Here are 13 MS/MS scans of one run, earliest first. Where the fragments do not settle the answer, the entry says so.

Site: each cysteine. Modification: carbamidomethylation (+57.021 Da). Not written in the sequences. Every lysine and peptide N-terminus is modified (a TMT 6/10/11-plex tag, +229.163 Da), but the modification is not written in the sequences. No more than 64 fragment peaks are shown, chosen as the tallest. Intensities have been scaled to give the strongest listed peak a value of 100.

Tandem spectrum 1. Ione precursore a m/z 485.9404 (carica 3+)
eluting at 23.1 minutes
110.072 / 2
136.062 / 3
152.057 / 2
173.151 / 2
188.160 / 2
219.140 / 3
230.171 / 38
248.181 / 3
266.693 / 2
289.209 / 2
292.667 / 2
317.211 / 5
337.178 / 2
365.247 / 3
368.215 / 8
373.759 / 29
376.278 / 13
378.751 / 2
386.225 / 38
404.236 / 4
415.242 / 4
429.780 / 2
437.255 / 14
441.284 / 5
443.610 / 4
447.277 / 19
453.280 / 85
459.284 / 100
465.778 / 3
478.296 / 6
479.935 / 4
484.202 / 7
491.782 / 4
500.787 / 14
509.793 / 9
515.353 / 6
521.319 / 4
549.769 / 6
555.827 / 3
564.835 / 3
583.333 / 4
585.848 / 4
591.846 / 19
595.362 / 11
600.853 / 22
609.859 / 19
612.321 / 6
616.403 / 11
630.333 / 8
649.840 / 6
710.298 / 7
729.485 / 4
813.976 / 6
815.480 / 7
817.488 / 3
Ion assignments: 376.278 -> y1; 266.693 -> y2(2+); 373.759 -> y4(2+); 484.202 -> b2; 710.298 -> b4; 515.353 -> y2-NH3; 616.403 -> y3-NH3; 729.485 -> y4-NH3; 365.247 -> y4-NH3(2+); 478.296 -> y6-NH3(2+); 521.319 -> y7-H3PO4(2+); 386.225 -> b2-H3PO4; 612.321 -> b4-H3PO4; 491.782 -> b7-H3PO4(2+); 289.209 -> a1; 453.280 -> precursor-H3PO4(3+); 479.935 -> precursor-H2O(3+); 230.171 -> tag ion
Suggested sequence: SS(+79.97)PELTRK (0.95)

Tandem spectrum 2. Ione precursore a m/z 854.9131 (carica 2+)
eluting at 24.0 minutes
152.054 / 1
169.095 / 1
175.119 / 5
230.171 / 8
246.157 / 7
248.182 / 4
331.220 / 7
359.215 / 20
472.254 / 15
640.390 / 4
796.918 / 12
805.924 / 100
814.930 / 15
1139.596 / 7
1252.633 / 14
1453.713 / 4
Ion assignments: 175.119 -> y1; 246.157 -> y2; 472.254 -> y4; 359.215 -> b1; 640.390 -> b4; 1252.633 -> y12-H3PO4; 1139.596 -> b9-H3PO4; 331.220 -> a1; 805.924 -> precursor-H3PO4(2+); 230.171 -> tag ion
Suggested sequence: EPAITSQNS(+79.97)PEAR (0.75) / EPAITS(+79.97)QNSPEAR (0.10)

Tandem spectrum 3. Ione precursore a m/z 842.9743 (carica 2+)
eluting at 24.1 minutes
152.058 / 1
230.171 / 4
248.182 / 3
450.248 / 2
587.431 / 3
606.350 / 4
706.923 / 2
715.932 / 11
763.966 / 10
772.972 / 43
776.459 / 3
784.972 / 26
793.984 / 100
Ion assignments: 450.248 -> y3; 606.350 -> y4; 587.431 -> b1; 706.923 -> b8-H3PO4(2+); 793.984 -> precursor-H3PO4(2+); 230.171 -> tag ion
Suggested sequence: KLS(+79.97)PDRFQR (0.99)

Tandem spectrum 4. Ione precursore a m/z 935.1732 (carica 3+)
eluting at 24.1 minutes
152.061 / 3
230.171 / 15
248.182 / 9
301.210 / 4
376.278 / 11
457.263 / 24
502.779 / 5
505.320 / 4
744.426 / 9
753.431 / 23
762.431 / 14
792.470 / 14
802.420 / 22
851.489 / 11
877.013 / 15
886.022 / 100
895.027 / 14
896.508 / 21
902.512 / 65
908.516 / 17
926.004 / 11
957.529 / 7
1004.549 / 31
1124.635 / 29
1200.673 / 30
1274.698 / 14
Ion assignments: 376.278 -> y1; 505.320 -> y2; 792.470 -> y5; 1004.549 -> y7; 502.779 -> y7(2+); 1200.673 -> y9; 301.210 -> b1; 802.420 -> b10(2+); 457.263 -> b3-H3PO4; 753.431 -> b10-H3PO4(2+); 851.489 -> b12-H3PO4(2+); 957.529 -> b14-H3PO4(2+); 902.512 -> precursor-H3PO4(3+); 230.171 -> tag ion
Suggested sequence: ASS(+79.97)PIKQSHEPVPDTSVEK (0.70) / AS(+79.97)SPIKQSHEPVPDTSVEK (0.10) / ASSPIKQS(+79.97)HEPVPDTSVEK (0.05)

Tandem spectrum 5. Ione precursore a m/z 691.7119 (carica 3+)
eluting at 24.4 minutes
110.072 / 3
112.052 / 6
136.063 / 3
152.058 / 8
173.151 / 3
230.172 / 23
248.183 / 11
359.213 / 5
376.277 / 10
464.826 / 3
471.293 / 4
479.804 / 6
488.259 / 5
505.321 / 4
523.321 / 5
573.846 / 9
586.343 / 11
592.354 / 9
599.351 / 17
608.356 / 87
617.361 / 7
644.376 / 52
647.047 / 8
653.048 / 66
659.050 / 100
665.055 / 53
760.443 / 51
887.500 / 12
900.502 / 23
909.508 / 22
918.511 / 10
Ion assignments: 376.277 -> y1; 505.321 -> y2; 592.354 -> y3; 760.443 -> y5; 359.213 -> b1; 488.259 -> b2; 479.804 -> b4(2+); 523.321 -> b5(2+); 573.846 -> b6(2+); 471.293 -> b4-NH3(2+); 608.356 -> b7-H3PO4(2+); 659.050 -> precursor-H3PO4(3+); 230.172 -> tag ion
Suggested sequence: EELKSTS(+79.97)PASEK (0.95)

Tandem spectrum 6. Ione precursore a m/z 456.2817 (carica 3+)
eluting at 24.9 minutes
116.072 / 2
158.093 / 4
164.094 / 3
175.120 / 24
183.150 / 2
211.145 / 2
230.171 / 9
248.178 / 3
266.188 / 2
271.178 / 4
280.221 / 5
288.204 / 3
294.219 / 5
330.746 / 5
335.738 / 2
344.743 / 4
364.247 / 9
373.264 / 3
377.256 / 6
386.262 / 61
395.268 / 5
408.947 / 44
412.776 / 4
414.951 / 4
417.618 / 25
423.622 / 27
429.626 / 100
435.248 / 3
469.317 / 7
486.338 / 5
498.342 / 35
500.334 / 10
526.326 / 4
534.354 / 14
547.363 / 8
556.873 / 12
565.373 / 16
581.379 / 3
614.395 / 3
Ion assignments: 175.120 -> y1; 288.204 -> y2; 498.342 -> y4; 294.219 -> b1(2+); 344.743 -> b2(2+); 435.248 -> b3(2+); 158.093 -> y1-NH3; 271.178 -> y2-NH3; 581.379 -> y5-H3PO4; 335.738 -> b2-H2O(2+); 386.262 -> b3-H3PO4(2+); 423.622 -> precursor-H3PO4(3+); 230.171 -> tag ion
Suggested sequence: KTT(+79.97)PILR (0.95)

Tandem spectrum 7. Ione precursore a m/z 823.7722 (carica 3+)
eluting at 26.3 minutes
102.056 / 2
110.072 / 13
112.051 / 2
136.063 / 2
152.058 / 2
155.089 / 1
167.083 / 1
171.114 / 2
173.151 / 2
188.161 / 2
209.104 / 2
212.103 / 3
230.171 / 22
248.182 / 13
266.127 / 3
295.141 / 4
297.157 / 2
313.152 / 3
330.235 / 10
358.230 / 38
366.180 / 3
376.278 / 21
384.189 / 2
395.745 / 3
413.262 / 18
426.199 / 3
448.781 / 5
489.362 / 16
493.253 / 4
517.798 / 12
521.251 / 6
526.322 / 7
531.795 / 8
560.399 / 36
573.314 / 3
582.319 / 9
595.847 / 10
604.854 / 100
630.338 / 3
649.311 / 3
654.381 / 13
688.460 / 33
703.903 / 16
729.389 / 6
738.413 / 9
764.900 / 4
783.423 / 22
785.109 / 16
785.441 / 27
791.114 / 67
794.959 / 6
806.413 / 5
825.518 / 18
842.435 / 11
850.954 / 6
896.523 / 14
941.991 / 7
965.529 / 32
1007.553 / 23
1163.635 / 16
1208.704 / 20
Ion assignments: 376.278 -> y1; 489.362 -> y2; 560.399 -> y3; 688.460 -> y4; 825.518 -> y5; 413.262 -> y5(2+); 448.781 -> y6(2+); 1208.704 -> y10; 604.854 -> y10(2+); 703.903 -> y12(2+); 358.230 -> b1; 526.322 -> b3; 654.381 -> b4; 783.423 -> b5; 595.847 -> y10-H2O(2+); 738.413 -> y13-H3PO4(2+); 794.959 -> y14-H3PO4(2+); 1007.553 -> y18-H3PO4(2+); 965.529 -> b7-H3PO4; 1163.635 -> b9-H3PO4; 842.435 -> b15-H3PO4(2+); 941.991 -> b17-H3PO4(2+); 330.235 -> a1; 791.114 -> precursor-H3PO4(3+); 209.104 -> internal AH; 212.103 -> internal PGG; 266.127 -> internal HQ; 297.157 -> internal PAQ; 313.152 -> internal TPGG; 384.189 -> internal PGGTA; 426.199 -> internal PAQE; 521.251 -> internal PGGTAH; 102.056 -> immonium E; 110.072 -> immonium H; 230.171 -> tag ion
Suggested sequence: QPAQELS(+79.97)PTPGGTAHQALK (0.99)

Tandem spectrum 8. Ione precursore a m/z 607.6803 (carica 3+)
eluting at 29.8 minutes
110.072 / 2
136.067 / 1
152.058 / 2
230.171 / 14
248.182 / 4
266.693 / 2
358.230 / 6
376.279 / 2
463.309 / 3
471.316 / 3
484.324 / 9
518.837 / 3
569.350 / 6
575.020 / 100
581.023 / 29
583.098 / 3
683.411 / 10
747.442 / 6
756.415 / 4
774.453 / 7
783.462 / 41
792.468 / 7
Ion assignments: 376.279 -> y1; 463.309 -> y2; 484.324 -> y4(2+); 358.230 -> b1; 471.316 -> b2; 518.837 -> y5-H3PO4(2+); 683.411 -> y8-H3PO4(2+); 756.415 -> b5-H3PO4; 575.020 -> precursor-H3PO4(3+); 230.171 -> tag ion
Suggested sequence: QLSES(+79.97)FKSK (0.85) / QLS(+79.97)ESFKSK (0.15)

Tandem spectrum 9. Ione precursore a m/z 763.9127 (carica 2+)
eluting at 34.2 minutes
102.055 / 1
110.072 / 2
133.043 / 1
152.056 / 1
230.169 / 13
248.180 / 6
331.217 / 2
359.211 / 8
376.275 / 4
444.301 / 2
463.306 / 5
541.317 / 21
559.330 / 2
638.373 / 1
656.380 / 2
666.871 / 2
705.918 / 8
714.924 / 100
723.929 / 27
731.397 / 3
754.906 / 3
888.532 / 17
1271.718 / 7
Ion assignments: 376.275 -> y1; 463.306 -> y2; 888.532 -> y7; 359.211 -> b1; 541.317 -> b3-H3PO4; 638.373 -> b4-H3PO4; 331.217 -> a1; 444.301 -> a2; 714.924 -> precursor-H3PO4(2+); 754.906 -> precursor-H2O(2+); 102.055 -> immonium E; 230.169 -> tag ion
Suggested sequence: ELS(+79.97)PAGSISK (0.70) / ELSPAGS(+79.97)ISK (0.30)

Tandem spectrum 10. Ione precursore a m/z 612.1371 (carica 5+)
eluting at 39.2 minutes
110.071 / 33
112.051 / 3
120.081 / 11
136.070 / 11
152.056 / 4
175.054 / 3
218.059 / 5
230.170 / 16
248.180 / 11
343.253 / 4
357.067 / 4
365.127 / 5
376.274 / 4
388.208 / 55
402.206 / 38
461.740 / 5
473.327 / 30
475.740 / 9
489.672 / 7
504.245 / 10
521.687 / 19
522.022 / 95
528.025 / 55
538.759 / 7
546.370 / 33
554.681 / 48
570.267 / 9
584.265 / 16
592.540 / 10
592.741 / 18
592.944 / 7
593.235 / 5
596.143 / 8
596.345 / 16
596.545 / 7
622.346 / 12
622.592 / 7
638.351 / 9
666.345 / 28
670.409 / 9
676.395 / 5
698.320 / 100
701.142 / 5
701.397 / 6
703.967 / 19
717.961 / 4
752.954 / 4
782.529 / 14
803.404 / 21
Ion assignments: 376.274 -> y1; 473.327 -> y2; 554.681 -> y8(3+); 343.253 -> b1; 666.345 -> b3; 803.404 -> b4; 402.206 -> b4(2+); 475.740 -> b5(2+); 504.245 -> b6(2+); 584.265 -> b7(2+); 698.320 -> b9(2+); 782.529 -> y8-H3PO4(2+); 638.351 -> a3; 592.540 -> precursor-H3PO4(5+); 218.059 -> internal GC; 365.127 -> internal FGC; 110.071 -> immonium H; 120.081 -> immonium F; 230.170 -> tag ion; 592.741 -> precursor-H3PO4(5+) iso1; 592.944 -> precursor-H3PO4(5+) iso2
Suggested sequence: LCYHFGCLDPPLKKS(+79.97)PK (0.99)

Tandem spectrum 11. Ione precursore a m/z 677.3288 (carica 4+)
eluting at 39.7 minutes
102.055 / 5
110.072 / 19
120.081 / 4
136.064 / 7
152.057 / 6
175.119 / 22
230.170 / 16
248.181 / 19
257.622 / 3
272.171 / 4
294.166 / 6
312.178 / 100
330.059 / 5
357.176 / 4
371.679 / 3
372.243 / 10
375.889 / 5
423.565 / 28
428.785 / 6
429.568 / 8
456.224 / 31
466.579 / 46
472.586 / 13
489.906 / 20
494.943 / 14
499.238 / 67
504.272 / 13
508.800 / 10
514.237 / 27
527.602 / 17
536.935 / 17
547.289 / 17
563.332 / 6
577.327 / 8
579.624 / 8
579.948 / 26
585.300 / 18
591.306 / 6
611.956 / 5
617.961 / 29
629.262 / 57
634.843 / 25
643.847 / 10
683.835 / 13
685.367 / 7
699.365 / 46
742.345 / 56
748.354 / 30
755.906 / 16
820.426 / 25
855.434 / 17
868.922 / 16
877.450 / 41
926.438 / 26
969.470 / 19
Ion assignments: 175.119 -> y1; 312.178 -> y2; 514.237 -> y4; 257.622 -> y4(2+); 629.262 -> y5; 742.345 -> y6; 371.679 -> y6(2+); 855.434 -> y7; 969.470 -> y8; 683.835 -> b7(2+); 456.224 -> b7(3+); 748.354 -> b8(2+); 499.238 -> b8(3+); 536.935 -> b9(3+); 579.948 -> b10(3+); 926.438 -> b11(2+); 617.961 -> b11(3+); 294.166 -> y2-H2O; 372.243 -> b3-H3PO4(2+); 428.785 -> b4-H3PO4(2+); 508.800 -> b5-H3PO4(2+); 577.327 -> b6-H3PO4(2+); 634.843 -> b7-H3PO4(2+); 699.365 -> b8-H3PO4(2+); 755.906 -> b9-H3PO4(2+); 820.426 -> b10-H3PO4(2+); 877.450 -> b11-H3PO4(2+); 357.176 -> internal IEN; 102.055 -> immonium E; 110.072 -> immonium H; 230.170 -> tag ion
Suggested sequence: S(+79.97)KSLCHDEIENLLDSDHR (0.60) / SKS(+79.97)LCHDEIENLLDSDHR (0.35)

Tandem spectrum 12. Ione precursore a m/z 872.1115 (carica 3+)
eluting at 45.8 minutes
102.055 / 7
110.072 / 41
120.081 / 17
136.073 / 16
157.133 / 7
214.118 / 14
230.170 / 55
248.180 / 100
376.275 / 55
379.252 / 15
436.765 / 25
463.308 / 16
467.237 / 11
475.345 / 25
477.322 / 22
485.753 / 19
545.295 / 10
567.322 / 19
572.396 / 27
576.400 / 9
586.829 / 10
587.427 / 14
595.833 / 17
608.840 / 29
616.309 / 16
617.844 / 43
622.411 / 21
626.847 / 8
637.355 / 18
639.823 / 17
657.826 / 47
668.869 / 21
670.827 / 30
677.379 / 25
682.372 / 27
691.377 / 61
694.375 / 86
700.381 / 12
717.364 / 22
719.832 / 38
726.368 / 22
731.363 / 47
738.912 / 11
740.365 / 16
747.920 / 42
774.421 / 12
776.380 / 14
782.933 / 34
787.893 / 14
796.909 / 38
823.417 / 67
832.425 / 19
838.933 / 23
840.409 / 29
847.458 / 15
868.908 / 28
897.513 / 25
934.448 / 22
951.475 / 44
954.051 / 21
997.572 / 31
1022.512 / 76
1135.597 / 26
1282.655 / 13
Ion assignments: 376.275 -> y1; 477.322 -> y2; 637.355 -> y3; 694.375 -> y4; 823.417 -> y5; 951.475 -> y6; 1022.512 -> y7; 1135.597 -> y8; 1282.655 -> y9; 587.427 -> b1; 485.753 -> b4(2+); 616.309 -> b6(2+); 740.365 -> b8(2+); 796.909 -> b9(2+); 832.425 -> b10(2+); 934.448 -> y6-NH3; 467.237 -> y6-H2O(2+); 379.252 -> b3-H3PO4(2+); 436.765 -> b4-H3PO4(2+); 567.322 -> b6-H3PO4(2+); 617.844 -> b7-H3PO4(2+); 657.826 -> b7-H2O(2+); 691.377 -> b8-H3PO4(2+); 731.363 -> b8-H2O(2+); 747.920 -> b9-H3PO4(2+); 102.055 -> immonium E; 120.081 -> immonium F; 230.170 -> tag ion
Suggested sequence: KTS(+79.97)DFNTFLAQEGCTK (0.90) / KT(+79.97)SDFNTFLAQEGCTK (0.10)

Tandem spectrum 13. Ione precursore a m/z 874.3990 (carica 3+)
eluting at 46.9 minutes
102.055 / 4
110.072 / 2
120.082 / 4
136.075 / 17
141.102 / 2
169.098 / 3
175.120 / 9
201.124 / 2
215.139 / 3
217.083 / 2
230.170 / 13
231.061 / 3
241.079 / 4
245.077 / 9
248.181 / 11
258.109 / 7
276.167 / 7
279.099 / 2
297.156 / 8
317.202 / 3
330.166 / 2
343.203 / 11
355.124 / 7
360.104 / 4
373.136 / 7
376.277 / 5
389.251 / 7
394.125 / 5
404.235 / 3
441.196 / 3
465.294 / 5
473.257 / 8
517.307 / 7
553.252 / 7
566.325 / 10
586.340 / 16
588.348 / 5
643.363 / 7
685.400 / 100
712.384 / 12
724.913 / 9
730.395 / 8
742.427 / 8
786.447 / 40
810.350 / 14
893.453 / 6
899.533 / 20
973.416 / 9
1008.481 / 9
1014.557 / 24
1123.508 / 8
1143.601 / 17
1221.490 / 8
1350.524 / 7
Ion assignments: 175.120 -> y1; 276.167 -> y2; 389.251 -> y3; 517.307 -> y4; 588.348 -> y5; 685.400 -> y6; 343.203 -> y6(2+); 786.447 -> y7; 899.533 -> y8; 1014.557 -> y9; 1143.601 -> y10; 317.202 -> b1; 404.235 -> b2; 1221.490 -> b9; 1350.524 -> b10; 473.257 -> b3-H3PO4; 586.340 -> b4-H3PO4; 643.363 -> b5-H3PO4; 730.395 -> b6-H3PO4; 893.453 -> b7-H3PO4; 973.416 -> b7-H2O; 1008.481 -> b8-H3PO4; 1123.508 -> b9-H3PO4; 141.102 -> internal PA-CO; 169.098 -> internal PA; 215.139 -> internal LT; 217.083 -> internal DE-CO; 231.061 -> internal DD; 245.077 -> internal DE; 258.109 -> internal EQ; 279.099 -> internal YD; 297.156 -> internal PAQ; 330.166 -> internal DLT; 355.124 -> internal DEQ-H2O; 360.104 -> internal DDE; 373.136 -> internal DEQ; 394.125 -> internal YDD; 102.055 -> immonium E; 136.075 -> immonium Y; 230.170 -> tag ion
Suggested sequence: SSS(+79.97)LGSYDDEQEDLTPAQLTR (0.90) / SS(+79.97)SLGSYDDEQEDLTPAQLTR (0.05)

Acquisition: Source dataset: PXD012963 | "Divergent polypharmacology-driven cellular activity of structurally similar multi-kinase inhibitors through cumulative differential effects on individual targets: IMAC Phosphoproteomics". Derived from Homo sapiens. Experimental condition: strain: NCI-H1155; material: cells; health: lung cancer cell line; dose: 1 µM; time: 3 h; extract: IMAC phosphopeptide enrichment; tmt channels: DMSO vehicle, foretinib, cabozantinib (duplicates each). Digestion protease: trypsin. The instrument in this experiment was Q Exactive.